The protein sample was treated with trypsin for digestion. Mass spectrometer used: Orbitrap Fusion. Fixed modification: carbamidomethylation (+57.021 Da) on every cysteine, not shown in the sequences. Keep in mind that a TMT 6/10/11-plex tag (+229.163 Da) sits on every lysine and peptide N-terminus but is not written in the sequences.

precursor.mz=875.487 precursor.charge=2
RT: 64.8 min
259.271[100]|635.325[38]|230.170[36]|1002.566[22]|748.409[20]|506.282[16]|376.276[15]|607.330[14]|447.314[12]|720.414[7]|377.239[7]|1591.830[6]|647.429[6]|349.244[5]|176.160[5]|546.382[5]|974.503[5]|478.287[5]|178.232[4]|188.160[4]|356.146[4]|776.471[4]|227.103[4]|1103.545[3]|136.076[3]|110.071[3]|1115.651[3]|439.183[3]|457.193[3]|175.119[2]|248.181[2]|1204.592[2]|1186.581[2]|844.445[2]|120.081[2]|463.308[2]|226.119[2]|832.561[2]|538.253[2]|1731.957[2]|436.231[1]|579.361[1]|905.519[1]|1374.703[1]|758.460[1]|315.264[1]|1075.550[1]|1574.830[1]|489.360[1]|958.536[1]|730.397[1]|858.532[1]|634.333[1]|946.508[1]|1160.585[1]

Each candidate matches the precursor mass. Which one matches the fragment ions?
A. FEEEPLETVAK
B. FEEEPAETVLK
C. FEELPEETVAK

Choose C, FEELPEETVAK. Per candidate, the matched b and y ions number 13 for A, 7 for B and 16 for C.

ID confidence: 0.99
Annotation:
  376.276 y1
  447.314 y2
  546.382 y3
  647.429 y4
  776.471 y5
  905.519 y6
  1002.566 y7
  1115.651 y8
  377.239 b1
  506.282 b2
  635.325 b3
  748.409 b4
  974.503 b6
  1103.545 b7
  1204.592 b8
  1374.703 b10
  758.460 y5-H2O
  730.397 b4-H2O
  1186.581 b8-H2O
  349.244 a1
  478.287 a2
  607.330 a3
  720.414 a4
  946.508 a6
  1075.550 a7
  227.103 int(PE)
  356.146 int(PEE)
  457.193 int(PEET)
  120.081 imm(F)
  230.170 intact tag